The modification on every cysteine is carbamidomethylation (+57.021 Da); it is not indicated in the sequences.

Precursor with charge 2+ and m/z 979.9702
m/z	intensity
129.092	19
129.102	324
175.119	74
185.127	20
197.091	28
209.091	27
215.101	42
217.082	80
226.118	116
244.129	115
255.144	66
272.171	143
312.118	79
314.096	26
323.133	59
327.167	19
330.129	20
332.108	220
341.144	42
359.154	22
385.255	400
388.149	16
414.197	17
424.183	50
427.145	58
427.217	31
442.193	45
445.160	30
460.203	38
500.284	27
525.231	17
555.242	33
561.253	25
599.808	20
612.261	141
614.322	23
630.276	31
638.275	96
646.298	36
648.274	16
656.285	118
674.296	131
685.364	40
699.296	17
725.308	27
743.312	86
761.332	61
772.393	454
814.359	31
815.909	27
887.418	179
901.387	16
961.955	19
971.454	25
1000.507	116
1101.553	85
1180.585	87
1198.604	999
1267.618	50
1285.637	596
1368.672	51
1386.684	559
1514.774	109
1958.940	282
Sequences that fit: {"(ac)-ATDDKTSPTLDSANDLPR": "99%"}
Molecular formula: C80H131N23O34
Monoisotopic mass: 1957.9229 Da
Precursor mass error: +1.5 ppm
Explained intensity: 82%
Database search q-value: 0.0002
Measured neutral mass: 1957.926 Da
Stretches of unproven order: A1-T2
Explained peaks:
- 175.119: y1 +R
- 272.171: y2 +P
- 385.255: y3 +L
- 500.284: y4 +D
- 614.322: y5 +N
- 685.364: y6 +A
- 772.393: y7 +S
- 887.418: y8 +D
- 1000.507: y9 +L
- 1101.553: y10 +T
- 1198.604: y11 +P
- 599.808: y11++
- 1285.637: y12 +S
- 1386.684: y13 +T
- 1514.774: y14 +K
- 215.101: b2 +(ac)-AT
- 330.129: b3 +D
- 445.160: b4 +D
- 674.296: b6 +KT
- 761.332: b7 +S
- 255.144: y2-NH3
- 1180.585: y11-H2O
- 1267.618: y12-H2O
- 1368.672: y13-H2O
- 197.091: b2-H2O
- 312.118: b3-H2O
- 427.145: b4-H2O
- 555.242: b5-H2O
- 656.285: b6-H2O
- 743.312: b7-H2O
- 971.454: parent-NH3++
- 1958.940: parent
- 217.082: TD internal
- 244.129: DK internal
- 314.096: TDD-H2O internal
- 332.108: TDD internal
- 359.154: DDK internal
- 414.197: ANDL internal
- 427.217: PTLD internal
- 460.203: TDDK internal

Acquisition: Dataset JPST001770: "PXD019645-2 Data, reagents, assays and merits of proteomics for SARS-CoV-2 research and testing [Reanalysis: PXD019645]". The digest was prepared with trypsin. Recorded on Orbitrap Fusion Lumos.